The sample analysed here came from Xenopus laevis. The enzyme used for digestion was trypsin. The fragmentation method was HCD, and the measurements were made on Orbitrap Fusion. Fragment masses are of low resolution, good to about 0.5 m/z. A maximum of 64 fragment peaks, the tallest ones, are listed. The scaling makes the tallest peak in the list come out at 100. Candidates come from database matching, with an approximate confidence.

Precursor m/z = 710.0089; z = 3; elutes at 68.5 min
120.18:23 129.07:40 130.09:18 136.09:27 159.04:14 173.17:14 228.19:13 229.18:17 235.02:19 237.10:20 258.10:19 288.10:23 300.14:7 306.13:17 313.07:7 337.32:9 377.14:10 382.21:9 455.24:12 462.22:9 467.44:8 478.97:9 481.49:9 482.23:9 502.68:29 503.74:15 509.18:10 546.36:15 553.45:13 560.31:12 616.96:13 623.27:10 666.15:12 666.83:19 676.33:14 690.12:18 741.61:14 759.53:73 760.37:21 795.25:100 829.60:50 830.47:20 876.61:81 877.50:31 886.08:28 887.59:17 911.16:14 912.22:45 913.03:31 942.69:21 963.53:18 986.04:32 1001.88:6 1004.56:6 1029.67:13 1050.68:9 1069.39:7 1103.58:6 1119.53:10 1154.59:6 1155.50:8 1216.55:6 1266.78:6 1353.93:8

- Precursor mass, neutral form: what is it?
  2127.005 Da, where the mass equals 3 times (m/z − 1.00728).

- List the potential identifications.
  ASFAYAWVLDETGEERQR, 99%

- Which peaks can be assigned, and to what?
  immonium F	120.18
immonium Y	136.09
b3-H2O	288.10
b3	306.13
b4	377.14
y8^2+	502.68
y9^2+	560.31
y10^2+	616.96
y11^2+	666.83
y12^2+	759.53
y13^2+	795.25
y14^2+	876.61
y15^2+	912.22
y8	1004.56
y9	1119.53

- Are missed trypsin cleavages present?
  Missed after R16; count 1.

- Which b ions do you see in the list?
  b3 and b4.

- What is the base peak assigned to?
  m/z 795.25, ion y13^2+, the last 13 residues (AWVLDETGEERQR), charge 2+.